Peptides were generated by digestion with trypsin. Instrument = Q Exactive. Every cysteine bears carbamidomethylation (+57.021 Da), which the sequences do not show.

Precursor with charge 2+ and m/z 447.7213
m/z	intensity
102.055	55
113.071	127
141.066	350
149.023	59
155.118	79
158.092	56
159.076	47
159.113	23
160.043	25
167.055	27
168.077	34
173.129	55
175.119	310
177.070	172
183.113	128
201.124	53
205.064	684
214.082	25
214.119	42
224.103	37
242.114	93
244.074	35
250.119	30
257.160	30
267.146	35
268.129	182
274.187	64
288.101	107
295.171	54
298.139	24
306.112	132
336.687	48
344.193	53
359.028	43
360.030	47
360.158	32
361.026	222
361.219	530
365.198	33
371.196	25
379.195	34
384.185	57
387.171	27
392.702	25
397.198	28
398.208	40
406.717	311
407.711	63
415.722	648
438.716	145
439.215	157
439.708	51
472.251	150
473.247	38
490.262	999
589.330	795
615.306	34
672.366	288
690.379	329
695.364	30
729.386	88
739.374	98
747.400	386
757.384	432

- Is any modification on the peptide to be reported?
  Yes. Present: oxidation on M1.

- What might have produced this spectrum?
  - M(ox)GTVESVR, probability 0.99

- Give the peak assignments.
  490.26,y(4)
589.33,y(5)
205.06,b(2)
415.72,precursor-64^2
361.22,y(3)
747.40,y(7)
141.07,b(2)-64
690.38,y(6)
175.12,y(1)
672.37,y(6)-18
177.07,a(2)
439.22,precursor-18^2 iso1
472.25,y(4)-18
438.72,precursor-18^2
306.11,b(3)
183.11,internal-TV-18
288.10,b(3)-18
242.11,b(3)-64
729.39,y(7)-18
274.19,y(2)
158.09,y(1)-17
173.13,internal-TV-28
102.06,immonium E
295.17,y(5)^2
201.12,internal-TV
344.19,y(3)-17
336.69,y(6)-18^2
159.08,internal-GT
365.20,y(7)-18^2
257.16,y(2)-17
387.17,b(4)-18

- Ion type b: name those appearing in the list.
  b2 and b3.

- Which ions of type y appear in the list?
  y1, y2, y3, y4, y5, y6 and y7.

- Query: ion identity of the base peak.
  mz=490.262; ion=y(4); description=the last 4 residues (ESVR), charge 1+

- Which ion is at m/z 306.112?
  The signal at m/z 306.112 corresponds to b(3), namely the first 3 residues (MGT), charge 1+.